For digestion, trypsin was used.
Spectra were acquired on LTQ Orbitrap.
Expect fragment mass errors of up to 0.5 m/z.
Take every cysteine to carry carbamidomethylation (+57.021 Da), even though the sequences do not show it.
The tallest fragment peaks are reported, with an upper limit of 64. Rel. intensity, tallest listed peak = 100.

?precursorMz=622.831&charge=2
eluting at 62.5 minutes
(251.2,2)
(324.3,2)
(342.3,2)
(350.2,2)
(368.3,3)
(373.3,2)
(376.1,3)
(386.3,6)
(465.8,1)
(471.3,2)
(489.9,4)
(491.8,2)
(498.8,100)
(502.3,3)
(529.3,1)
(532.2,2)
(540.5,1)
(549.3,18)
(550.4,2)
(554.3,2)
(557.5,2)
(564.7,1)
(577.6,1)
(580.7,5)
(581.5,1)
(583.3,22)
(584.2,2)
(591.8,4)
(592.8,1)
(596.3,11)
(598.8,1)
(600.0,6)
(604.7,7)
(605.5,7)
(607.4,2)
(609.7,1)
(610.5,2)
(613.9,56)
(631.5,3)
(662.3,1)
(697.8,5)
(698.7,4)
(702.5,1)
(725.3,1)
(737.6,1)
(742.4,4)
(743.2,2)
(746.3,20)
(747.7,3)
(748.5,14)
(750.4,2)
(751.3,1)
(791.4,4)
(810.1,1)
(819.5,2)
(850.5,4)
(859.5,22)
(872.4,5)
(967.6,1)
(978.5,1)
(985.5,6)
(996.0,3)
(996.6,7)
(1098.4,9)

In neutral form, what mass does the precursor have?
1243.647 Da, from (m/z − 1.00728) × 2.

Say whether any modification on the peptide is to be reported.
Nope.

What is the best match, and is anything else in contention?
1. FTHLDEEILK (prob. 0.99)

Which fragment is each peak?
* 373.3 = y(3)
* 502.3 = y(4)
* 631.5 = y(5)
* 746.3 = y(6)
* 859.5 = y(7)
* 996.6 = y(8)
* 498.8 = y(8) 2+
* 549.3 = y(9) 2+
* 386.3 = b(3)
* 872.4 = b(7)
* 985.5 = b(8)
* 1098.4 = b(9)
* 368.3 = b(3)-H2O
* 596.3 = b(5)-H2O
* 471.3 = a(4)
* 613.9 = prec-H2O 2+

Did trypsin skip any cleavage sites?
There are none.

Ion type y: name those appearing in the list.
y3, y4, y5, y6, y7, y8 and y9.